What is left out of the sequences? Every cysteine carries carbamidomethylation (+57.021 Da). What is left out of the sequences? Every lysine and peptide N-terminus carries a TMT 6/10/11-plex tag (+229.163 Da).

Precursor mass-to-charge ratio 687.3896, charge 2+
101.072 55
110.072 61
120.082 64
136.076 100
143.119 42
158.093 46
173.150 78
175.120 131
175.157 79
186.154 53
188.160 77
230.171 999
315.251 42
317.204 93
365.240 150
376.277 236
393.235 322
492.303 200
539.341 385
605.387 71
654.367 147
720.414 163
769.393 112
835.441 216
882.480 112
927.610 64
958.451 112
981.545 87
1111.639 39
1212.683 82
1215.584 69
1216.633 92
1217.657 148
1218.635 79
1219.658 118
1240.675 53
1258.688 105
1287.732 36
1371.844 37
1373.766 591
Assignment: YVIDDYK
Assignment confidence: 99%
Modifications: only the fixed ones
Theoretical neutral mass: 1372.7644 Da
Precursor error: +0.2 ppm
Matched intensity: 68%
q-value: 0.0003
Organism: Cupriavidus necator
Residues whose order the peaks leave open: none
Assigned peaks:
mz,ion
136.076,imm(Y)
230.171,tag ion
365.240,a1
376.277,y1
393.235,b1
492.303,b2
539.341,y2
605.387,b3
654.367,y3
720.414,b4
769.393,y4
835.441,b5
882.480,y5
981.545,y6
1373.766,parent

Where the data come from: The biological source of the sample is Cupriavidus necator H16. Experimental condition: strain: H16; material: cells. The peptides result from digestion with trypsin. Mass spectrometer used: Q Exactive. Peaks come from MaxQuant's processed lists, in which most multiply charged fragments are given as 1+.